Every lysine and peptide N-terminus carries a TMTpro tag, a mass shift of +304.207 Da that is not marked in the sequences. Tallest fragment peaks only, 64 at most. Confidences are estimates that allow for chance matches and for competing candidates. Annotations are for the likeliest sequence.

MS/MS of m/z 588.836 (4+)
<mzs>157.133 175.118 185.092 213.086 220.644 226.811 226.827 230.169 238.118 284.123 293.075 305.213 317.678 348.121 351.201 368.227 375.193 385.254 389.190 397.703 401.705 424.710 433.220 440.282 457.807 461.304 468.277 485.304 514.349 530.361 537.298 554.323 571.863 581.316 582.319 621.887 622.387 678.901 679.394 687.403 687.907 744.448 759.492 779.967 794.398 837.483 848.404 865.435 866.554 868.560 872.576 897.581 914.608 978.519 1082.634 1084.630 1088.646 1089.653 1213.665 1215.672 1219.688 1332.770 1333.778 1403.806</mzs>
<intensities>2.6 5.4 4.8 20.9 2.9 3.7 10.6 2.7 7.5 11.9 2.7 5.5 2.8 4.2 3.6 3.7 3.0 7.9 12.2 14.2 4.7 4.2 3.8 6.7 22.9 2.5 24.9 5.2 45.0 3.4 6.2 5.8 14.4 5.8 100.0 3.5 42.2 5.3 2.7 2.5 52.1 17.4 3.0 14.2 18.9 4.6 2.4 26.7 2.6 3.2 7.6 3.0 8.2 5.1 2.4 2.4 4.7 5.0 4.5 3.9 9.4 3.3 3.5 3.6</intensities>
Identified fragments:
175.118,y1
185.092,internal-PD-CO
213.086,internal-PD
284.123,internal-PDA
305.213,whole tag
348.121,internal-MTD
368.227,y3-NH3
385.254,y3
440.282,a1
457.807,y5++
468.277,b1
514.349,y6++
530.361,internal-PK
554.323,a2
571.863,y7++
582.319,b2
622.387,y8++
678.901,y9-H2O++
679.394,y9-NH3++
687.907,y9++
744.448,y10++
779.967,y11++
794.398,b4
837.483,y12++
848.404,b5-NH3
865.435,b5
897.581,y5-NH3
914.608,y5
978.519,b6
Likeliest peptide: YNPDALMTDLPKPLR
Estimated probability: 99%
Modifications: only the fixed ones; Molecular formula: C94[13C]14H176N22[15N]4O29S; Monoisotopic mass: 2351.3168 Da; Share of listed intensity explained: 75%; Bond coverage: 12 of 14; Order not shown by the fragments: P11-K12, P13-L14

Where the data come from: The proteins had been digested by trypsin. The instrument used was Orbitrap Fusion Lumos.